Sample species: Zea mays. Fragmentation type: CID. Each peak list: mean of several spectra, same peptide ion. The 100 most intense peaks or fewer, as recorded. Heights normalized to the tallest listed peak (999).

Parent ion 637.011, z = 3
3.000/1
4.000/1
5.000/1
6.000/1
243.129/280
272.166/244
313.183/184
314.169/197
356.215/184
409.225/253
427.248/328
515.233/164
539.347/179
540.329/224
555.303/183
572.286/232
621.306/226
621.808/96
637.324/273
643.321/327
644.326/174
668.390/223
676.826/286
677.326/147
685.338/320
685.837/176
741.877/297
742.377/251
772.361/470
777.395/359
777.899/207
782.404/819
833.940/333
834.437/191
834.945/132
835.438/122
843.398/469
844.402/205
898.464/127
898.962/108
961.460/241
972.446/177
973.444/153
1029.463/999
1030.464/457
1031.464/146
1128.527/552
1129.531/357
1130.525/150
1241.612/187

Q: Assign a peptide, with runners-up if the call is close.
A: IEIAIQIVGEAEAYHPR (high)

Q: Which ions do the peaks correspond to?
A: b2 243.13 | y2 272.17 | internal-AIQ 313.18 | internal-EIA 314.17 | b3 356.22 | y3 409.23 | b4 427.25 | y9 2+ 515.23 | b5 540.33 | y4 572.29 | y11 2+ 621.31 | y11 2+ 13C 621.81 | y5 643.32 | y5 13C 644.33 | b6 668.39 | y12-NH3 2+ 676.83 | y12-NH3 2+ 13C 677.33 | y12 2+ 685.34 | y12 2+ 13C 685.84 | y13 2+ 741.88 | y13 2+ 13C 742.38 | y6 772.36 | y14 2+ 777.40 | y14 2+ 13C 777.90 | y15 2+ 833.94 | y15 2+ 13C 834.44 | y15 2+ 13C2 834.95 | y15 2+ 13C3 835.44 | y7 843.40 | y7 13C 844.40 | y16 2+ 898.46 | y16 2+ 13C 898.96 | y8 972.45 | y8 13C 973.44 | y9 1029.46 | y9 13C 1030.46 | y9 13C2 1031.46 | y10 1128.53 | y10 13C 1129.53 | y10 13C2 1130.53 | y11 1241.61